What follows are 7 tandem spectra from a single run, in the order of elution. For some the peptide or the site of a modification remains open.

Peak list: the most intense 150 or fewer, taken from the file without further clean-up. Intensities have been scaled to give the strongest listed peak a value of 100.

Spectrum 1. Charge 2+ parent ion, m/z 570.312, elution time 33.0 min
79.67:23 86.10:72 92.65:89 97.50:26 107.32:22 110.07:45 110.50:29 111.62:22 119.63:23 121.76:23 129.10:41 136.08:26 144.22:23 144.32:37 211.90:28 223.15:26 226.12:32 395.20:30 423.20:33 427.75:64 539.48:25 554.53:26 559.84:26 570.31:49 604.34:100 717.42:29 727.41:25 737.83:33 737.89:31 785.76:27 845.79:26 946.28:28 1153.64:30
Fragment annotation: 86.10 (Imm-L/I), 110.07 (Imm-H), 395.20 (a4), 423.20 (b4), 427.75 (y7++), 570.31 (precursor++), 604.34 (y5), 717.42 (y6)
Putative peptide: LGDHITNLTR
Certainty: 0.90
Intensity explained: 36%
Cleavages seen: 3 of 9
Source protein: Ferritin (LOC115576013, A0A671X9N9)

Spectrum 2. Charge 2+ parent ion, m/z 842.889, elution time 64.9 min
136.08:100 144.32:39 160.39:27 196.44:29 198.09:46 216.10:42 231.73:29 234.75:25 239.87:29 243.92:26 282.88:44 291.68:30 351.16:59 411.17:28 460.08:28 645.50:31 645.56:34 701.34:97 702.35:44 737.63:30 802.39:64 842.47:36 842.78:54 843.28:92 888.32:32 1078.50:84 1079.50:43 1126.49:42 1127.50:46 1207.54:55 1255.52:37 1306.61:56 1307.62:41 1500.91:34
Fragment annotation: 136.08 (Imm-Y), 198.09 (b3-H2O), 216.10 (b3), 701.34 (y6), 702.35 (y6 isotope), 802.39 (y7), 1078.50 (y9), 1079.50 (y9 isotope), 1207.54 (y10), 1306.61 (y11), 1307.62 (y11 isotope)
Putative peptide: GSAYVEFETPEEAQK
Certainty: 0.90
Intensity explained: 44%
Cleavages seen: 6 of 14
Source protein: RNA binding protein S1, serine-rich domain (RNPS1, A0A671X0K3)

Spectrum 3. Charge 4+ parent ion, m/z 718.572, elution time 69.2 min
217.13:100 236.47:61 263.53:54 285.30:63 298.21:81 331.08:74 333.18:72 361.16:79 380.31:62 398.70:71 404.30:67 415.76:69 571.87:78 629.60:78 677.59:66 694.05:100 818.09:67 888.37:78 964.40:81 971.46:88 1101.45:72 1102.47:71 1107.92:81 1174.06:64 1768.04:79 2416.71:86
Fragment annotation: 333.18 (y3), 888.37 (y18++), 964.40 (y10), 1101.45 (y11), 1102.47 (y11 isotope)
Putative peptide: VPFDASTLHQSDAMAAQHGMVDGGDGEK
Certainty: 0.60

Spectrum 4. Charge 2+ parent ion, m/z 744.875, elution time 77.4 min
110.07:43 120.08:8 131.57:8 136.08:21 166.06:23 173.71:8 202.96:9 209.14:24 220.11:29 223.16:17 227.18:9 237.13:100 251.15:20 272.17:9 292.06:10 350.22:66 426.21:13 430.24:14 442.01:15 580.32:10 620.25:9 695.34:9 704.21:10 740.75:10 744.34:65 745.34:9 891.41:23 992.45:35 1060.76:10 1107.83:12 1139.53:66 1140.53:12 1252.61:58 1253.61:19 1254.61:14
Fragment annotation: 110.07 (Imm-H), 120.08 (Imm-F), 209.14 (a2), 223.16 (int HL-CO), 237.13 (b2), 251.15 (int HL), 272.17 (y2), 350.22 (b3), 580.32 (b5-H2O), 695.34 (y11++), 891.41 (y7), 992.45 (y8), 1139.53 (y9), 1140.53 (y9 isotope), 1252.61 (y10), 1253.61 (y10 isotope), 1254.61 (y10 2nd isotope)
Putative peptide: VHLFTFPC[+57.0215]SQPR
Certainty: 0.99
Intensity explained: 65%
Cleavages seen: 6 of 11
Source protein: EMAP like 2 (EML2, A0A671WED7)

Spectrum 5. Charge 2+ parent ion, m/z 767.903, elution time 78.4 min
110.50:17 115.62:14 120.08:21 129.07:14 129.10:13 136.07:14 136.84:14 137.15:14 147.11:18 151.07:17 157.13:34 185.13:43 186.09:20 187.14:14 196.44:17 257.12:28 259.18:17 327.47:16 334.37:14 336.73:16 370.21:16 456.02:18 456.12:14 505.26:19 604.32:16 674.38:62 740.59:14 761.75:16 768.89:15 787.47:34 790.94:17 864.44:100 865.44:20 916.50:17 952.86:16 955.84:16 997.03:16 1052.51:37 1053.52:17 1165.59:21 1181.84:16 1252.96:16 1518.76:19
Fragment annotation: 129.10 (y1-H2O), 136.07 (Imm-Y), 147.11 (y1), 157.13 (a2), 185.13 (b2), 257.12 (int AGQ), 370.21 (b4), 505.26 (y5), 604.32 (y6), 864.44 (y8), 865.44 (y8 isotope), 1052.51 (y10), 1053.52 (y10 isotope), 1165.59 (y11)
Putative peptide: LAGQLGMPYVEASAK
Certainty: 0.99
Intensity explained: 43%
Cleavages seen: 7 of 14
Source protein: Si:dkey-34d22.2 (rab42b, A0A671WKE2)

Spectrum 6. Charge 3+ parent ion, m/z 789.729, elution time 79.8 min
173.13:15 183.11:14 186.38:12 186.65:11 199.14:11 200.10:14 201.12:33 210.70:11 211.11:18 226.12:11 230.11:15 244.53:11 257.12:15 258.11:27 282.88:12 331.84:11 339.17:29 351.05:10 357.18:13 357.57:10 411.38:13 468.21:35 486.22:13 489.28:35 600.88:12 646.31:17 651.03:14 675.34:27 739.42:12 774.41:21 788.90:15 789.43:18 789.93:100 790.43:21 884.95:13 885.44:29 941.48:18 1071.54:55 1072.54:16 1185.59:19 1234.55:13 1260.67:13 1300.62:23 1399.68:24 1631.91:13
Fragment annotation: 200.10 (int AQ), 201.12 (a2), 211.11 (b2-H2O), 230.11 (int QE-CO), 257.12 (int GAQ), 258.11 (int QE), 339.17 (b3-H2O), 357.18 (b3), 468.21 (b4-H2O), 486.22 (b4), 489.28 (y4), 675.34 (y6), 774.41 (y7), 884.95 (y17++), 885.44 (y8-H2O), 1071.54 (y10), 1072.54 (y10 isotope), 1185.59 (y11), 1300.62 (y12), 1399.68 (y13)
Putative peptide: EVQELGAQIVDNPAEVADKADR
Certainty: 0.90
Intensity explained: 53%
Cleavages seen: 10 of 21
Source protein: 3-hydroxyisobutyrate dehydrogenase (HIBADH, A0A671UV77)

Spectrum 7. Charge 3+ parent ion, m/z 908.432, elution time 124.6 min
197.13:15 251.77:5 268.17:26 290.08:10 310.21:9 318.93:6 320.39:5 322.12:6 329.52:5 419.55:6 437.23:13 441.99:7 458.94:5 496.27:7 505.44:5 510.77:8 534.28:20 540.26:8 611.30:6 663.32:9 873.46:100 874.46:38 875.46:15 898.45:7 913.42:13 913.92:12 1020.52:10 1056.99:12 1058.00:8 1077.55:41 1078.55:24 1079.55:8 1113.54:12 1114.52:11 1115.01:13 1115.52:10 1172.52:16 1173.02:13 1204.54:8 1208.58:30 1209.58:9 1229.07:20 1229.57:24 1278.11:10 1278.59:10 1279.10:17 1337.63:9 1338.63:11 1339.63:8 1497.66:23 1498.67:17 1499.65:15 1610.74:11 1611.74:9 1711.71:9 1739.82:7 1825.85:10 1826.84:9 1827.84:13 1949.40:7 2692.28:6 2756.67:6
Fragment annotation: 898.45 (y7), 913.42 (b16++), 913.92 (b16++ isotope), 1113.54 (y9), 1208.58 (y10-H2O), 1209.58 (y10-H2O isotope), 1497.66 (b13), 1498.67 (b13 isotope), 1610.74 (b14), 1611.74 (b14 isotope), 1825.85 (b16), 1826.84 (b16 isotope), 1827.84 (b16 2nd isotope)
Putative peptide: HGADYAKDYFTDLITNDSINFFR
Certainty: 0.60

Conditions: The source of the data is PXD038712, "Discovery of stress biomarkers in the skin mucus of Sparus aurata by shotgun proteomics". The sample originates from Sparus aurata. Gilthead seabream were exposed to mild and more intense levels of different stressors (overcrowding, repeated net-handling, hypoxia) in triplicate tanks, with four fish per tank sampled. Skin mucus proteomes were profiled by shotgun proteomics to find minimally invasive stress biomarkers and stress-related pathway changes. Sample conditions: material: skin mucus; treatment: hypoxia. For digestion, trypsin was used. For these measurements the instrument was Q Exactive.